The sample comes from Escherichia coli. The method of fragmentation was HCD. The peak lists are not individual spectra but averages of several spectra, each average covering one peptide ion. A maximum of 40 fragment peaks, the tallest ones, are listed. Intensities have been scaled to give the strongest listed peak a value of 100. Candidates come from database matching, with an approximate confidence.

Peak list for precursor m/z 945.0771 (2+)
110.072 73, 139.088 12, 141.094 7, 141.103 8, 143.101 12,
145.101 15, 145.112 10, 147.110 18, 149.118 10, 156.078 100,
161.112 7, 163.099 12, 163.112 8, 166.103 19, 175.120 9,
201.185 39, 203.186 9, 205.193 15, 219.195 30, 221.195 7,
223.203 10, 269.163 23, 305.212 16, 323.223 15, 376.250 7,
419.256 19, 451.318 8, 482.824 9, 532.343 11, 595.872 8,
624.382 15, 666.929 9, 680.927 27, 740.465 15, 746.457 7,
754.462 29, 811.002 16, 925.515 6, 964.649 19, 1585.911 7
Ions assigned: {"y1": 156.078, "y2": 269.163, "y8": 925.515, "b1": 419.256, "b2": 532.343, "b3": 964.649, "b5(2+)": 595.872, "b6(2+)": 624.382, "b7(2+)": 680.927, "b8(2+)": 754.462, "b9(2+)": 811.002, "imm H": 110.072, "cleaved tag": 305.212}
Peptide: [+304.2054]-NLK[+304.2054]PEGIFLLH
ID confidence: 99%
Chemical formula: C75[13C]14H145N21[15N]2O21 | Calculated mass: 1888.1396 Da